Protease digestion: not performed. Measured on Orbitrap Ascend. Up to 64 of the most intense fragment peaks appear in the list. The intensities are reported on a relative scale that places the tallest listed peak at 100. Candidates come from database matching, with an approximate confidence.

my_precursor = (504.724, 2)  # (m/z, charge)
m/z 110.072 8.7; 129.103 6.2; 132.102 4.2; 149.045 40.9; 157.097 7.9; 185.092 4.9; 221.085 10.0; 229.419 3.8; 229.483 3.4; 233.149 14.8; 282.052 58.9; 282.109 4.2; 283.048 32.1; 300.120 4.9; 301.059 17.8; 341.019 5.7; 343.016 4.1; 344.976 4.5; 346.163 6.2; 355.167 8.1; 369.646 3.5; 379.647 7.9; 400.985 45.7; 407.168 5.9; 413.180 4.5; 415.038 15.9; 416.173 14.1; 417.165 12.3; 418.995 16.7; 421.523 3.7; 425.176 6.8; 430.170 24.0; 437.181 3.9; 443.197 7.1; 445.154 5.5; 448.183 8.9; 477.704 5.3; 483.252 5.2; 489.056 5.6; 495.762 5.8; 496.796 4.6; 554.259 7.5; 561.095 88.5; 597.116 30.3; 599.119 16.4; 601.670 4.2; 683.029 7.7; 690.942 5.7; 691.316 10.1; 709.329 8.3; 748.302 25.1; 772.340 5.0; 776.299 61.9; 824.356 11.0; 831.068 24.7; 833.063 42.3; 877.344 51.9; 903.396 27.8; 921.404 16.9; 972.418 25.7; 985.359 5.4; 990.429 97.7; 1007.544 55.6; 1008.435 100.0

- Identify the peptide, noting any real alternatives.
  SPDHSDHTL (confidence 0.99)

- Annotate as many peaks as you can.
  precursor (1008.435), b7 (776.299), b8 (877.344), y8-H2O (903.396), a7 (748.302), b8-H2O++ (430.170), y8 (921.404), y2 (233.149), y7 (824.356), y6-H2O (691.316), immonium H (110.072), y6 (709.329), y6++ (355.167), a2 (157.097), b7-H2O++ (379.647), y5-H2O (554.259), y6-H2O++ (346.163), b2 (185.092), b3 (300.120), y1 (132.102), b3-H2O (282.109), b4 (437.181)

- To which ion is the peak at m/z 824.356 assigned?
  The ion at m/z 824.356 is y7, corresponding to the last 7 residues (DHSDHTL), charge 1+.

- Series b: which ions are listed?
  b2, b3, b4, b7 and b8.

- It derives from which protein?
  Tensin-3 (TNS3, Q68CZ2), residues 379 to 387.

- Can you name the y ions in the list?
  y1, y2, y6, y7 and y8.